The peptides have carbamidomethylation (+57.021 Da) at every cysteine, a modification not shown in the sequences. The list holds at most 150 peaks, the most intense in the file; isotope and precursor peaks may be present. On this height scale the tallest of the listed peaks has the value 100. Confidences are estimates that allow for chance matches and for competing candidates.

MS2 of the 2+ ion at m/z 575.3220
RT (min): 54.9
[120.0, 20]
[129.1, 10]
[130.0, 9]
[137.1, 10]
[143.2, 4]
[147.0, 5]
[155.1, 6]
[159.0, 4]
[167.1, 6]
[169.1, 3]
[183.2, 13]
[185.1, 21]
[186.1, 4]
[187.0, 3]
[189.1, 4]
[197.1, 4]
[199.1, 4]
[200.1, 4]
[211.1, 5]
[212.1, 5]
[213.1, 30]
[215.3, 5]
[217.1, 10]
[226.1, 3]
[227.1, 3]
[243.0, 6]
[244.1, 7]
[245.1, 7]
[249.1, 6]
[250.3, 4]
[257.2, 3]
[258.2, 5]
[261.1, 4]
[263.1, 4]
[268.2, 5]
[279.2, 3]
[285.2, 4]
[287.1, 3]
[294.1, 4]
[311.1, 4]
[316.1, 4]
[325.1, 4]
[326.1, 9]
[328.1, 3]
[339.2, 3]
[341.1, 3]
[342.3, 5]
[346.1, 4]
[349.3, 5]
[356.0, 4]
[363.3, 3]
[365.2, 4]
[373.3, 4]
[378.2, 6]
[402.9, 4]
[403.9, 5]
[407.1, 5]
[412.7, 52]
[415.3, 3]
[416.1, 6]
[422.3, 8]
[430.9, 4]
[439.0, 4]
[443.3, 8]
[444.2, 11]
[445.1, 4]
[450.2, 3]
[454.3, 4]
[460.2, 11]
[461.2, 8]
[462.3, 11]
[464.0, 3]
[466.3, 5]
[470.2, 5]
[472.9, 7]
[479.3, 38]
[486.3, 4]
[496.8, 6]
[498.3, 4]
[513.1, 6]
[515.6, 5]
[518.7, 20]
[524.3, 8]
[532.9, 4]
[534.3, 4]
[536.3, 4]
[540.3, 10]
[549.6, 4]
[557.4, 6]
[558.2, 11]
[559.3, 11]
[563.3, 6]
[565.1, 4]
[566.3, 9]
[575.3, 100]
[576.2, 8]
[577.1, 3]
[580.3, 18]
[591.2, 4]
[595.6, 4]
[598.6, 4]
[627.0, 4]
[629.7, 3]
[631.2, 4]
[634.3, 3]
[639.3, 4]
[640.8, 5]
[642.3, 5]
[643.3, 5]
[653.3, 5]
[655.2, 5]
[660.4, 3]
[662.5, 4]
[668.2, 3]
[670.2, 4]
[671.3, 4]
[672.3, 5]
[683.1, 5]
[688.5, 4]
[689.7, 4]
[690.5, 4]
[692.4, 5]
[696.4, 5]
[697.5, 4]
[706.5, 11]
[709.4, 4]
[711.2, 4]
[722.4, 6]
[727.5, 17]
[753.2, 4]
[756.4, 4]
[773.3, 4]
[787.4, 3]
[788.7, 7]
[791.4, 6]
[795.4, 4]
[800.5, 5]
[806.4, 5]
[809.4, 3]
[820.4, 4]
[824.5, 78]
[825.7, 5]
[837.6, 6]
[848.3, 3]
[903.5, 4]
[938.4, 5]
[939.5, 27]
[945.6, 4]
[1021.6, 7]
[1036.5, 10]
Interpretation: LPDPFTPNLK(+8.01)
ID confidence: 99%
Modifications: a heavy SILAC label on K10 | Molecular formula: C48[13C]6H84N10[15N]2O15 | Error: -2.3 ppm | Matched intensity: 33% | Bond coverage: 8 of 9 | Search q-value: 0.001 | Species: Homo sapiens | Measured neutral mass: 1148.629 Da | Order not fixed by the main ion series: P7-N8
Marked peaks:
824.5 → y7
412.7 → y7++
479.3 → y4
939.5 → y8
120.0 → immonium F
518.7 → y9++
580.3 → y5
727.5 → y6
183.2 → a2
462.3 → y4-NH3
137.1 → y1-H2O
1036.5 → y9
326.1 → b3
566.3 → parent-H2O++
563.3 → y5-NH3
155.1 → y1
806.4 → y7-H2O
211.1 → b2
653.3 → b6-H2O
825.7 → y7 iso1
268.2 → y2
709.4 → y6-H2O
365.2 → y3-NH3
671.3 → b6

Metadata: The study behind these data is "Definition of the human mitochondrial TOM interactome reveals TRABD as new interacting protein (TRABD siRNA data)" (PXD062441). The sample was prepared from Homo sapiens. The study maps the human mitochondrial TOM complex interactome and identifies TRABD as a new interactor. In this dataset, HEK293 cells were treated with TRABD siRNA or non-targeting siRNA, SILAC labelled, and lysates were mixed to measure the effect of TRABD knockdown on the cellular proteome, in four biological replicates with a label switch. The sample: strain: HEK293 Flp-In T-REx; material: whole cell lysate; medium: SILAC DMEM high glucose with 10% dialyzed FBS; time: 72 h after siRNA transfection; silac mix: TRABD siRNA versus non-targeting siRNA. Cleavage enzyme: trypsin. The instrument in this experiment was Orbitrap Ascend; ions were fragmented by HCD. Fragments were measured at unit resolution, so match them within 0.5 m/z.